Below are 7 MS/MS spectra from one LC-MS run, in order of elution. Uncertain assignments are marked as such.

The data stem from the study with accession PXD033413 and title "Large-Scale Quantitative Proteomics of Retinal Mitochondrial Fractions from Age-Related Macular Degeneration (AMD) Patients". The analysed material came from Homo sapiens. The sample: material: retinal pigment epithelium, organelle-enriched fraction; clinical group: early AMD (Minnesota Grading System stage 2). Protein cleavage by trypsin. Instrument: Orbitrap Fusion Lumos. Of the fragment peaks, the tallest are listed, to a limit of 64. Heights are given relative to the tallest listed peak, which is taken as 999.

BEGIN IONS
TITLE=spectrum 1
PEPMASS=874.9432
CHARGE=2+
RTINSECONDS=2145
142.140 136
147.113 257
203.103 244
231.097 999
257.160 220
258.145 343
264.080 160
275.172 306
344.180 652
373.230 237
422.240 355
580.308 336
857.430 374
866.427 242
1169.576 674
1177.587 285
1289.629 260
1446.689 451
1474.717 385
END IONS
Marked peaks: [(147.113, "y1+ +K"), (275.172, "y2+ +Q"), (422.240, "y3+ +F"), (580.308, "y5+ +GT"), (1177.587, "y11+"), (231.097, "b2+ +TE"), (344.180, "b3+ +L"), (1169.576, "b11+"), (1474.717, "b14+ +GTF"), (257.160, "y2-H2O+"), (258.145, "y2-NH3+"), (203.103, "a2+"), (866.427, "p-NH3++")]
Putative peptide: TELVETRPAGDGTFQK
ID confidence: probable, 90%
Also possible: none found
Elemental formula: C75H121N21O27 | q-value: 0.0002

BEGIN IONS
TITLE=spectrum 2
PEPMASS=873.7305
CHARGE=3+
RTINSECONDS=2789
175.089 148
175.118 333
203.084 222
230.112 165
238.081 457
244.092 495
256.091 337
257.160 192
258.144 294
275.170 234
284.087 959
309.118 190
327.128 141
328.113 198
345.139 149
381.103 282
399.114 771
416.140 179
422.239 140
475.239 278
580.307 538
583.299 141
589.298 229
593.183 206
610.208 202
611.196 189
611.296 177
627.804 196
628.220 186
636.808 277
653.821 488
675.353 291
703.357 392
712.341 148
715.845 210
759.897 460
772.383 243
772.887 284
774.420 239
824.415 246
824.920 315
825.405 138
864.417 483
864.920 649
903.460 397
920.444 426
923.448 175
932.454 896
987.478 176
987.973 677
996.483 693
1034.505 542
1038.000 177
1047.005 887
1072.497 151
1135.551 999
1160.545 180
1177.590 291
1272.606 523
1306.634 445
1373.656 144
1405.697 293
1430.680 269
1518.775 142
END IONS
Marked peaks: [(275.170, "y2+ +QK"), (422.239, "y3+ +F"), (580.307, "y5+ +GT"), (920.444, "y9+"), (1177.590, "y11+ +TR"), (589.298, "y11++"), (1306.634, "y12+ +E"), (653.821, "y12++"), (1405.697, "y13+ +V"), (703.357, "y13++"), (1518.775, "y14+ +L"), (759.897, "y14++"), (824.415, "y15++ +E"), (932.454, "y17++ +DT"), (996.483, "y18++ +Q"), (1047.005, "y19++ +T"), (284.087, "b3+ +D(-h2o)GE"), (399.114, "b4+ +D"), (628.220, "b6+ +QT"), (257.160, "y2-H2O+"), (258.144, "y2-NH3+"), (923.448, "y17-H2O++"), (987.478, "y18-H2O++"), (987.973, "y18-NH3++"), (1038.000, "y19-H2O++"), (381.103, "b4-H2O+"), (610.208, "b6-H2O+"), (611.196, "b6-NH3+"), (256.091, "a3+"), (230.112, "QT internal"), (244.092, "DQ internal"), (327.128, "DQT-H2O internal"), (345.139, "DQT internal"), (824.920, "y15++ M+1")]
Putative peptide: D(-h2o)GEDQTQDTELVETRPAGDGTFQK
ID confidence: favoured, 65%
Also possible: DGE(-h2o)DQTQDTELVETRPAGDGTFQK, outside chance, 15%; DGED(-h2o)QTQDTELVETRPAGDGTFQK, outside chance, 10%

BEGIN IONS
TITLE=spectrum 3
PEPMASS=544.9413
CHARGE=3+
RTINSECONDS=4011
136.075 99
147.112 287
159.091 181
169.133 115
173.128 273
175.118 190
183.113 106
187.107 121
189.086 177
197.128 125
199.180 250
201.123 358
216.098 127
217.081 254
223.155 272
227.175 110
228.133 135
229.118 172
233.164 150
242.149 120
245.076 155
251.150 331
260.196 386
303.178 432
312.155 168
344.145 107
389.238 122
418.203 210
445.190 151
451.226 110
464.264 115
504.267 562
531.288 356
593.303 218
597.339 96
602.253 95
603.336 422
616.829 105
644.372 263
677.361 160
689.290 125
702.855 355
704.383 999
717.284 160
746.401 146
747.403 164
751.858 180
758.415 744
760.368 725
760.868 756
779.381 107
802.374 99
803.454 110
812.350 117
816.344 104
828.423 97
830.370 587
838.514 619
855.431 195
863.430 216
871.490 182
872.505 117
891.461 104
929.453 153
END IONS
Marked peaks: [(147.112, "y1+ +K"), (260.196, "y2+ +L"), (389.238, "y3+ +E"), (504.267, "y4+ +D"), (603.336, "y5+ +V"), (704.383, "y6+ +T"), (803.454, "y7+ +V"), (616.829, "y11++"), (702.855, "y13++ +GD"), (760.368, "y14++ +D"), (229.118, "b2+ +ID"), (830.370, "b8+"), (751.858, "y14-NH3++"), (812.350, "b8-H2O+"), (201.123, "a2+"), (802.374, "a8+"), (344.145, "VDE internal"), (445.190, "TVDE internal"), (760.868, "y14++ M+1")]
Putative peptide: IDGDKD(-h2o)GFVTVDELK
ID confidence: favoured, 75%
Also possible: IDGD(-h2o)KDGFVTVDELK, outside chance, 10%
Species: Homo sapiens

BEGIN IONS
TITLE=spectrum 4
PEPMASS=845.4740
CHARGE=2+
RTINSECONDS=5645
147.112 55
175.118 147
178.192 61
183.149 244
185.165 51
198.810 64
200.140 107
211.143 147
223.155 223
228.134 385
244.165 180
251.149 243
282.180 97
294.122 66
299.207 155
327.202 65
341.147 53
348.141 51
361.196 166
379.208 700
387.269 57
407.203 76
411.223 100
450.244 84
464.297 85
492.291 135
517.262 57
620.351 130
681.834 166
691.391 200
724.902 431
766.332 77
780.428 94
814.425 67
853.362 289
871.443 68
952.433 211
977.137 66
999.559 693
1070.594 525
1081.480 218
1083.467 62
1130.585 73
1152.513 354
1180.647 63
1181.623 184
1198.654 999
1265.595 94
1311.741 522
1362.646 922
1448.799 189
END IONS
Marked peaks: [(175.118, "y1+ +R"), (387.269, "y3+ +LV"), (999.559, "y8+"), (1070.594, "y9+ +A"), (1198.654, "y10+ +Q"), (1311.741, "y11+ +I"), (1448.799, "y12+ +H"), (724.902, "y12++"), (379.208, "b3+ +LQH"), (492.291, "b4+ +I"), (620.351, "b5+ +Q"), (691.391, "b6+ +A"), (1180.647, "y10-H2O+"), (1181.623, "y10-NH3+"), (361.196, "b3-H2O+"), (464.297, "a4+"), (183.149, "PL-CO internal"), (211.143, "PL internal"), (223.155, "HI-CO internal"), (251.149, "HI internal"), (282.180, "APL internal"), (450.244, "HIQA internal")]
Putative peptide: LQHIQAPLSWELVR
ID confidence: secure, 99%
Also possible: none found
Elemental formula: C78H124N22O20 | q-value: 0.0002 | Species: Homo sapiens

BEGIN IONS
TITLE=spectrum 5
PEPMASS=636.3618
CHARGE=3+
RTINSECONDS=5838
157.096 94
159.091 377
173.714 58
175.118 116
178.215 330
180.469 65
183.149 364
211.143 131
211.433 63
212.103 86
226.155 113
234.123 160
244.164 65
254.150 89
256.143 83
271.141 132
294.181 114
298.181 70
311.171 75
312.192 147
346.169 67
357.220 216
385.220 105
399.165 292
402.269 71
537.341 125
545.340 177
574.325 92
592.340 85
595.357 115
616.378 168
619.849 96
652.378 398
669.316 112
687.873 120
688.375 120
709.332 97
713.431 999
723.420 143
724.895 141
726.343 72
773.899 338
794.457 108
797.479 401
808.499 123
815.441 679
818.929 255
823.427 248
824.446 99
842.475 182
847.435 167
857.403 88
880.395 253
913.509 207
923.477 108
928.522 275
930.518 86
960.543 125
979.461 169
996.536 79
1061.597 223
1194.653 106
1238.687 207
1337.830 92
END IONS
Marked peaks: [(175.118, "y1+ +R"), (545.340, "y5+"), (616.378, "y6+ +A"), (713.431, "y7+ +P"), (357.220, "y7++"), (842.475, "y8+ +E"), (913.509, "y9+ +A"), (808.499, "b8+"), (1194.653, "b11+ +WAE"), (254.150, "b3-H2O+"), (244.164, "a3+"), (294.181, "TLP-H2O internal"), (312.192, "TLP internal"), (537.341, "PKPTL internal"), (723.420, "PKPTLW internal"), (159.091, "imm. W")]
Putative peptide: GTLPKPTLWAEPASVIAR
ID confidence: probable, 90%
Also possible: none found
Elemental formula: C88H143N23O24 | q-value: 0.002 | Species: Homo sapiens

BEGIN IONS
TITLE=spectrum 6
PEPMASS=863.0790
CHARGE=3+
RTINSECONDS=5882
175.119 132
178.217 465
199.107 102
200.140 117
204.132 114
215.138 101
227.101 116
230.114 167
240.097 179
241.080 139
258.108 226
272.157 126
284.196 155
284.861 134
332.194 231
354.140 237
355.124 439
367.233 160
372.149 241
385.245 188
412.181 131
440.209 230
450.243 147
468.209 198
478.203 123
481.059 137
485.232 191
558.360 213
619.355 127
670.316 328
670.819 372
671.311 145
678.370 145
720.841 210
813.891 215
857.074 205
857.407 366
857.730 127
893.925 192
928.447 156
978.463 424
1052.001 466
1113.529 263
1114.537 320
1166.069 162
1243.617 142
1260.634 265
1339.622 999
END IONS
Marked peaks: [(204.132, "y2+ +GK"), (332.194, "y3+ +Q"), (558.360, "y5+ +LI"), (1260.634, "y11+"), (978.463, "y17++"), (1052.001, "y18++ +F"), (258.108, "b2+ +QE"), (372.149, "b3+ +N"), (485.232, "b4+ +I"), (1243.617, "y11-NH3+"), (240.097, "b2-H2O+"), (241.080, "b2-NH3+"), (354.140, "b3-H2O+"), (355.124, "b3-NH3+"), (468.209, "b4-NH3+"), (671.311, "b6-H2O+"), (230.114, "a2+"), (857.074, "p-H2O+++"), (857.407, "p-NH3+++")]
Putative peptide: QENIFGIC(cam)PHMTEDNKDLIQGK
ID confidence: probable, 90%
Also possible: none found
Elemental formula: C110H175N31O37S2 | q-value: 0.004 | Species: Homo sapiens

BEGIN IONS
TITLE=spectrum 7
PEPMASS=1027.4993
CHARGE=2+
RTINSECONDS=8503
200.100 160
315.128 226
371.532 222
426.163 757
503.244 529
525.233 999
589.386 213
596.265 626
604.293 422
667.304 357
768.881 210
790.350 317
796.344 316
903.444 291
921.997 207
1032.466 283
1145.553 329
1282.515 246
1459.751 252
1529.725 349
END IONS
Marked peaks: [(503.244, "y5+"), (604.293, "y6+ +T"), (790.350, "y8+ +AD"), (903.444, "y9+ +I"), (1032.466, "y10+ +E"), (1145.553, "y11+ +L"), (426.163, "b4+"), (525.233, "b5+ +V"), (596.265, "b6+ +A"), (667.304, "b7+ +A"), (796.344, "b8+ +E"), (200.100, "AQ internal"), (315.128, "DAQ internal")]
Putative peptide: (pyro)-EDAQVAAEILEIADTPSGDK
ID confidence: favoured, 75%
Also possible: none found